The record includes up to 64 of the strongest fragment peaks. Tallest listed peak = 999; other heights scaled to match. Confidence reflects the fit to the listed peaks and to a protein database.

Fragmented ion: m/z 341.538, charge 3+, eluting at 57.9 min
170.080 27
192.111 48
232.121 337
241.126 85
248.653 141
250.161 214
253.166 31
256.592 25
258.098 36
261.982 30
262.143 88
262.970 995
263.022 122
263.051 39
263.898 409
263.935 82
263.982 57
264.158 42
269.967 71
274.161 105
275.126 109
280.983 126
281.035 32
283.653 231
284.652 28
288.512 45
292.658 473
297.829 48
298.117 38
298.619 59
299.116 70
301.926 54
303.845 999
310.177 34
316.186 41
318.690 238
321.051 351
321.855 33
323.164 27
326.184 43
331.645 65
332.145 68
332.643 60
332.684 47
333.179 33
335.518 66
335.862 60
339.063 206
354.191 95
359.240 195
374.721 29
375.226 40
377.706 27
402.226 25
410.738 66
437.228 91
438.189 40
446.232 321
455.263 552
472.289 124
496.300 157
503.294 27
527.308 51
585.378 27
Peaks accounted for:
359.240,y3 +RAL
496.300,y4 +H
248.653,y4++
455.263,y7++ +RAW
303.845,y7+++
527.308,b4
264.158,b4++
332.684,b5++ +H
410.738,b6++ +R
333.179,y5-NH3++
253.166,b2-NH3
402.226,b6-NH3++
335.862,precursor-NH3+++
Top candidate: LRAWHRAL
Certainty: firm
Mods: none; Monoisotopic mass: 1021.5934 Da; Intensity explained: 28%; Protein: Rho GTPase-activating protein 9 (ARHGAP9, Q9BRR9); Protein's organism: Homo sapiens; Measured neutral mass: 1021.592 Da

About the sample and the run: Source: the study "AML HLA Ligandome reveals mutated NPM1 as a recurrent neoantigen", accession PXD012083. The material is from Homo sapiens. Experimental condition: material: peripheral blood mononuclear cells; clinical group: acute myeloid leukemia; extract: HLA-bound peptides (immunoprecipitation). Protease treatment was omitted before the peptides were measured. How were the ions fragmented? By CID.